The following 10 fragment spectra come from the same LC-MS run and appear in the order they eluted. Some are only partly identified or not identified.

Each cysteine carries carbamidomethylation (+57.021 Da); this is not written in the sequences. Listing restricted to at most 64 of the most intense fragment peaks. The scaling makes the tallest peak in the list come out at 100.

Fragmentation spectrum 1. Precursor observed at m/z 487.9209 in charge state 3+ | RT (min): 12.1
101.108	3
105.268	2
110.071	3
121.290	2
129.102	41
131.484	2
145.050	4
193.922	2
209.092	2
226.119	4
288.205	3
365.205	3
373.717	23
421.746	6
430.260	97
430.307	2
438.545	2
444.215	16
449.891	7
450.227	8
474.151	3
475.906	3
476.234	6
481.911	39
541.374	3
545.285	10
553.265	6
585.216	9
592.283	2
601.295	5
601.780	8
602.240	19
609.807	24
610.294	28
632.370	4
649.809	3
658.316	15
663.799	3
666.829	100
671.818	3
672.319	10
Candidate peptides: {"KNEDDARKSERL via the M+1 peak": "99%"}
Backbone bonds with an ion: 6 of 11; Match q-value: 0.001; Observed mass: 1460.741 Da (M+1 peak)
Explained peaks: 101.108 = a1; 226.119 = b2-NH3; 288.205 = y2; 421.746 = y7-NH3 2+; 430.260 = y7 2+; 481.911 = precursor-NH3 3+; 545.285 = y9 2+; 585.216 = b5-NH3; 601.295 = y10-NH3 2+; 602.240 = b5; 609.807 = y10 2+; 632.370 = y5; 658.316 = y11-NH3 2+; 666.829 = y11 2+

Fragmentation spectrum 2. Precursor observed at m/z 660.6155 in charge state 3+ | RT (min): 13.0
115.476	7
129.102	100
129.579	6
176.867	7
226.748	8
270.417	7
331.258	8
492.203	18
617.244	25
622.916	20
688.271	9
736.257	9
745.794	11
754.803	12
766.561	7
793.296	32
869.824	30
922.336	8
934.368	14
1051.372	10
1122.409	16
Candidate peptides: {"IKDDEKEAEEGEDDRDS": "90%"}
Backbone bonds with an ion: 8 of 16; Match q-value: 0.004; Observed mass: 1978.825 Da
Explained peaks: 492.203 = y4; 622.916 = y16 3+; 745.794 = y13-H2O 2+; 754.803 = y13 2+; 793.296 = y7; 869.824 = y15 2+; 922.336 = y8; 1051.372 = y9; 1122.409 = y10

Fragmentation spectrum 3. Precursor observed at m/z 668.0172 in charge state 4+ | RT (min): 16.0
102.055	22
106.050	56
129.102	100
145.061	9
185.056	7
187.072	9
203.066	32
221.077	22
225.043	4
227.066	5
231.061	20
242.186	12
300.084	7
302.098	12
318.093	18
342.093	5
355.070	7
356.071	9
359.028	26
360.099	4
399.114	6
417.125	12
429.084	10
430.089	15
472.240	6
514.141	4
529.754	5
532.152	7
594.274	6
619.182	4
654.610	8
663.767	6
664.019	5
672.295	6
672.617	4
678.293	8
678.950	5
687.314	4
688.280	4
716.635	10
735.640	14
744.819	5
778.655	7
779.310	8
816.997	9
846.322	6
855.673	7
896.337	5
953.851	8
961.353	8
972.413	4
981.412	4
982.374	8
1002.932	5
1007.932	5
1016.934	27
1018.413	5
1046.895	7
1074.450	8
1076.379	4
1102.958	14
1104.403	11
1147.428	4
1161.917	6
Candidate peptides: {"IKDDEKEAEEGEDDRDSAN[Deamidated]GEDDS": "95%"}
Backbone bonds with an ion: 13 of 23; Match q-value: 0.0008; Observed mass: 2668.040 Da
Explained peaks: 102.055 = imm E; 106.050 = y1; 187.072 = EG internal; 203.066 = y2-H2O; 221.077 = y2; 231.061 = DD internal; 242.186 = b2; 302.098 = GED internal; 318.093 = y3-H2O; 417.125 = GEDD internal; 472.240 = b4; 529.754 = b9 2+; 594.274 = b10 2+; 619.182 = y6-H2O; 654.610 = b17 3+; 663.767 = precursor-NH3 4+; 664.019 = precursor-NH3 4+ isotope; 678.293 = b18 3+; 687.314 = b12 2+; 716.635 = b19 3+; 735.640 = b20 3+; 744.819 = b13 2+; 778.655 = b21 3+; 816.997 = b22 3+; 972.413 = b17-H2O 2+; 981.412 = b17 2+; 1007.932 = b18-H2O 2+; 1016.934 = b18 2+; 1074.450 = b19 2+; 1102.958 = b20 2+

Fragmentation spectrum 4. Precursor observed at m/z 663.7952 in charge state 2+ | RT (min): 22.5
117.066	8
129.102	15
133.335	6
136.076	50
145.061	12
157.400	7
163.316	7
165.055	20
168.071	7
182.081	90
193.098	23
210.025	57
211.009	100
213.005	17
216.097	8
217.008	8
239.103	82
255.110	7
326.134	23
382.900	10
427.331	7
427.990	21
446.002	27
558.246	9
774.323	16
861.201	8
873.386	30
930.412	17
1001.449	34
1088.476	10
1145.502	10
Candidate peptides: {"KAENN[Deamidated]SEVGASGY": "55%", "KAEN[Deamidated]NSEVGASGY": "45%"}
The fragments leave the site open.
Observed mass: 1325.576 Da
Explained peaks for the leading candidate: 117.066 = SG-CO internal; 136.076 = imm Y; 145.061 = SG internal; 182.081 = y1; 216.097 = GAS internal; 239.103 = y2; 326.134 = y3; 558.246 = b5; 774.323 = b7; 873.386 = b8; 930.412 = b9; 1001.449 = b10; 1088.476 = b11; 1145.502 = b12

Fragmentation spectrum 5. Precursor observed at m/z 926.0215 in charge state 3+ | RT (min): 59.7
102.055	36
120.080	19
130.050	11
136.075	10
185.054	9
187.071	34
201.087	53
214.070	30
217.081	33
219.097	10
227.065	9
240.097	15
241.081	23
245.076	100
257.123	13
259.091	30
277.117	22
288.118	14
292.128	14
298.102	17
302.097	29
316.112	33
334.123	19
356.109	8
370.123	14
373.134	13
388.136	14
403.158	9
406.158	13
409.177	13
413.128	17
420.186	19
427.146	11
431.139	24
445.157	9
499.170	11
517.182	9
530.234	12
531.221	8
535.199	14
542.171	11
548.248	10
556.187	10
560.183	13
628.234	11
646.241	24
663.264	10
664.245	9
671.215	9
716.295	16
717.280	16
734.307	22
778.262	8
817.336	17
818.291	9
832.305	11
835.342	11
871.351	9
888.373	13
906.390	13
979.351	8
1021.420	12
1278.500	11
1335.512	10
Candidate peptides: {"EEEEMVAEESMASAGPEDFEQDGEE via the M+2 peak": "40%", "NNELEVEESQEVSDHEDEEEEEE": "20%"}
Different peptides fit this precursor.
Observed mass: 2775.043 Da (M+2 peak)
Explained peaks for the leading candidate: 102.055 = a1; 120.080 = imm F; 130.050 = y1-H2O; 241.081 = b2-H2O; 259.091 = b2; 302.097 = DGE internal; 316.112 = y3-H2O; 334.123 = y3; 370.123 = b3-H2O; 373.134 = EQD internal; 388.136 = b3; 431.139 = y4-H2O; 499.170 = b4-H2O; 517.182 = b4; 560.183 = y5-NH3

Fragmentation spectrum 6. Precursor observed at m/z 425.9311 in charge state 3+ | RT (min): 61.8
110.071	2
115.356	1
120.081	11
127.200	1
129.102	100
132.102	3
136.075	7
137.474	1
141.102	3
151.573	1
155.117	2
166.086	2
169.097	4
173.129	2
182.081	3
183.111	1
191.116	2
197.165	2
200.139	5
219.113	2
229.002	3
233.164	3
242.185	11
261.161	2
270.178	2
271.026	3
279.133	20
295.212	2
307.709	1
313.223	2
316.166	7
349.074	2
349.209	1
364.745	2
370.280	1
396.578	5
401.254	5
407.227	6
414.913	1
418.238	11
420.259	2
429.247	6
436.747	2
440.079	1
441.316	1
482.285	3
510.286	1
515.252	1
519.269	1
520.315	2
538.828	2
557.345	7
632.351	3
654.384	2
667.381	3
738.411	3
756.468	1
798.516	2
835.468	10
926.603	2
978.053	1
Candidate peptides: {"AKLKPAFIKPY": "99%"}
Backbone bonds with an ion: 9 of 10; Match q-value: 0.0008; Observed mass: 1274.771 Da
Explained peaks: 120.081 = imm F; 136.075 = imm Y; 182.081 = y1; 183.111 = b2-NH3; 200.139 = b2; 279.133 = y2; 295.212 = b3-H2O; 313.223 = b3; 316.166 = PAF internal; 370.280 = KLK internal; 407.227 = y3; 418.238 = y7 2+; 420.259 = precursor-NH3 3+; 429.247 = PAFI internal; 441.316 = b4; 482.285 = y8 2+; 520.315 = y4; 538.828 = y9 2+; 557.345 = PAFIK internal; 667.381 = y5; 738.411 = y6; 756.468 = b7; 835.468 = y7

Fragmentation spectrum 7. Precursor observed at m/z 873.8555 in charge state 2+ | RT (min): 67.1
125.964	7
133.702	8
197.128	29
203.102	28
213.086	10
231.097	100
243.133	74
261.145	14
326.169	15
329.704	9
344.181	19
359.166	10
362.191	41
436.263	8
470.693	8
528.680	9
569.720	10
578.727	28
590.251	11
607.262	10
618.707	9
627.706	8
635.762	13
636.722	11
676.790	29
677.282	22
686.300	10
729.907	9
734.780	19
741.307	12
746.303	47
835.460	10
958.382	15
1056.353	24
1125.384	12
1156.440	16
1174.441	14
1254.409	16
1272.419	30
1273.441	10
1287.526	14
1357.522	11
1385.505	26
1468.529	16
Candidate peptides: {"SDRSGSSS[Phospho]PDSEITEL": "98%"}
Backbone bonds with an ion: 7 of 15; Observed mass: 1745.696 Da
Explained peaks: 203.102 = TE-CO internal; 213.086 = PD internal; 231.097 = TE internal; 243.133 = y2-H2O; 261.145 = y2; 344.181 = y3-H2O; 359.166 = b3; 362.191 = y3; 528.680 = b10 2+; 590.251 = b6; 627.706 = b12-H2O 2+; 636.722 = b12 2+; 677.282 = b7; 734.780 = b14-H2O 2+; 746.303 = b8-H3PO4; 958.382 = b10-H3PO4; 1056.353 = b10; 1125.384 = b11-H2O; 1174.441 = b12-H3PO4; 1254.409 = b12-H2O; 1272.419 = b12; 1287.526 = b13-H3PO4; 1357.522 = a13; 1385.505 = b13

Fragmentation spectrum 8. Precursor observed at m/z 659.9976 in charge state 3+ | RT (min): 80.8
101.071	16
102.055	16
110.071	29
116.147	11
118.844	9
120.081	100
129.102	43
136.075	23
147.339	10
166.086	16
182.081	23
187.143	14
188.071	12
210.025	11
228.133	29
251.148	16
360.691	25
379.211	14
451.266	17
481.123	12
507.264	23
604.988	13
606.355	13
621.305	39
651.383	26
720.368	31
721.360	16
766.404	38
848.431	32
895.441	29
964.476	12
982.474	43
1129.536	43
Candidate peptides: {"HLQQNVQFSEDTVRLY via the M+1 peak": "99%"}
Backbone bonds with an ion: 12 of 15; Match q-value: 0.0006; Observed mass: 1976.971 Da (M+1 peak)
Explained peaks: 101.071 = imm Q; 102.055 = imm E; 110.071 = imm H; 120.081 = imm F; 136.075 = imm Y; 182.081 = y1; 228.133 = VQ internal; 251.148 = b2; 360.691 = b6 2+; 379.211 = b3; 451.266 = y3; 507.264 = b4; 621.305 = b5; 651.383 = y5; 720.368 = b6; 766.404 = y6; 848.431 = b7; 895.441 = y7; 964.476 = y8-H2O; 982.474 = y8; 1129.536 = y9

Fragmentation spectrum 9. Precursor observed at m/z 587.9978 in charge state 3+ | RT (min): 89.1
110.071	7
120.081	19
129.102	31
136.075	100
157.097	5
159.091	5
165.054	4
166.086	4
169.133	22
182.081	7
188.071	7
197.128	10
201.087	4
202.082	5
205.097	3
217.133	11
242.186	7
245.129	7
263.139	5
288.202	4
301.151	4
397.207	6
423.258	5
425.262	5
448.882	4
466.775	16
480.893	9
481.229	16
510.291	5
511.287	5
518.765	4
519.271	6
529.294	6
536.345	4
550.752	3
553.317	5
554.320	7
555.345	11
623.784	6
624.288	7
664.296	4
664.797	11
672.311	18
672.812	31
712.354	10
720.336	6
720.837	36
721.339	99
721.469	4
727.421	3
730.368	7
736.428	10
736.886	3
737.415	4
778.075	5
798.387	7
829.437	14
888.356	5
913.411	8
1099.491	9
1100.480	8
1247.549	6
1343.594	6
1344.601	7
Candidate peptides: {"SNVKDVSVPVAEIKIY via the M+1 peak": "90%"}
Backbone bonds with an ion: 8 of 15; Observed mass: 1760.972 Da (M+1 peak)
Explained peaks: 136.075 = imm Y; 182.081 = y1; 202.082 = b2; 301.151 = b3; 397.207 = PVAE internal; 423.258 = y3; 466.775 = y8 2+; 510.291 = PVAEI internal; 536.345 = y4; 712.354 = b7-H2O; 730.368 = b7; 736.428 = y6; 829.437 = b8

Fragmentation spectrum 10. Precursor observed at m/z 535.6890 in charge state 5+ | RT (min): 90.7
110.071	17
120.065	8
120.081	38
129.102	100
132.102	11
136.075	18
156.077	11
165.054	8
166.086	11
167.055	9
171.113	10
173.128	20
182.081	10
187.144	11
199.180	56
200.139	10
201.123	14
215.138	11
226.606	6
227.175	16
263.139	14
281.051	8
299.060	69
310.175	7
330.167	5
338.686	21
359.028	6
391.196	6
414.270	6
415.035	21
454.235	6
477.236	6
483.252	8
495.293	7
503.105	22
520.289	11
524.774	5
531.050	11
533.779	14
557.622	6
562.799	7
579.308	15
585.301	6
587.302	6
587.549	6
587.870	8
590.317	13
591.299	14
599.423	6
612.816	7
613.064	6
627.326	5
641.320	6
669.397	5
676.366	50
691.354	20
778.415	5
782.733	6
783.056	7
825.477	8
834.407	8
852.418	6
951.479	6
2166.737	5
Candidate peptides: {"LITPSEKSVHSLISDFKDPPTAKY via the M+1 peak": "90%"}
Backbone bonds with an ion: 10 of 23; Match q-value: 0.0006; Observed mass: 2673.409 Da (M+1 peak)
Explained peaks: 110.071 = imm H; 120.081 = imm F; 136.075 = imm Y; 182.081 = y1; 199.180 = a2; 227.175 = b2; 310.175 = y2; 338.686 = y6 2+; 391.196 = DFK internal; 495.293 = PPTAK internal; 524.774 = y9-H2O 2+; 533.779 = y9 2+; 579.308 = y5; 590.317 = b11 2+; 591.299 = y10 2+; 676.366 = y6; 691.354 = y12 2+; 782.733 = y21 3+

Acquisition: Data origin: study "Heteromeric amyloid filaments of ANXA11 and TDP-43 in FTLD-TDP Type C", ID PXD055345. The sample was prepared from Homo sapiens. Experimental condition: material: prefrontal cortex, sarkosyl-insoluble filament extract; clinical group: FTLD-TDP type C; extract: sarkosyl-insoluble, chymotrypsin digest; fraction: 5. Proteins were cut into peptides with chymotrypsin. Setup: Q Exactive Plus, HCD.